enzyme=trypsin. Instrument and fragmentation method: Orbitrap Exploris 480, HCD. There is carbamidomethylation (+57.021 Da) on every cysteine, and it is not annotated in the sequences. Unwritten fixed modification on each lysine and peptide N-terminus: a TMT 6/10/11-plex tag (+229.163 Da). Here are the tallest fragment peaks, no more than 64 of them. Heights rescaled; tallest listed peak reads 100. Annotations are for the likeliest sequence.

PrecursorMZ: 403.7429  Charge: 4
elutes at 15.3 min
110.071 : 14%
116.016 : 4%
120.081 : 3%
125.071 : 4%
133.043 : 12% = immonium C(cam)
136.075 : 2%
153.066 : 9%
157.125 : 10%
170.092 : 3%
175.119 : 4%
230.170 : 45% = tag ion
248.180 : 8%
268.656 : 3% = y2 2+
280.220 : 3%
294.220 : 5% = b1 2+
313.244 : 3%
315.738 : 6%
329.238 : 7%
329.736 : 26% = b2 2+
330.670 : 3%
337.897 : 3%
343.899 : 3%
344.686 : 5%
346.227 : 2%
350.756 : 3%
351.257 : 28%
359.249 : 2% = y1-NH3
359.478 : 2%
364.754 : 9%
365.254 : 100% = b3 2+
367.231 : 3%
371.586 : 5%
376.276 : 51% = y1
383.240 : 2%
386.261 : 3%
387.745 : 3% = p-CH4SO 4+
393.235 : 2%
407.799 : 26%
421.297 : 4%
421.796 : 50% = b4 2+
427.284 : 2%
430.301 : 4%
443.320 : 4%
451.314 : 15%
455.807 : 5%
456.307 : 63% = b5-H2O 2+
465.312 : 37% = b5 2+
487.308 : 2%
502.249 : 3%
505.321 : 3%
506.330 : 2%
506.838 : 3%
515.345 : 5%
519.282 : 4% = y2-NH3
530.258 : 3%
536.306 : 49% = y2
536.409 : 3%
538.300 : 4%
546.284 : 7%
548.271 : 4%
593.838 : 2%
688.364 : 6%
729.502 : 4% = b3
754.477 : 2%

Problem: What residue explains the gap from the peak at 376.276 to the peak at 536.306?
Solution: The match is cysteine (C) with carbamidomethylation: gap 160.030, residue mass 160.031.

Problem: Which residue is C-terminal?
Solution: Residue: lysine (K).

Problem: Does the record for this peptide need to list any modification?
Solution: Yes, namely oxidation on M6.

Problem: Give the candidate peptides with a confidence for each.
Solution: KAALSM[+15.9949]CK [confident, 99%]

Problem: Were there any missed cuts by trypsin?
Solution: Missed cleavages: 1; C-terminal to K1.

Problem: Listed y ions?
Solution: y1 and y2.

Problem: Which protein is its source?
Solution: Prostaglandin-H2 D-isomerase (PTGDS, P41222), residues 59 to 66.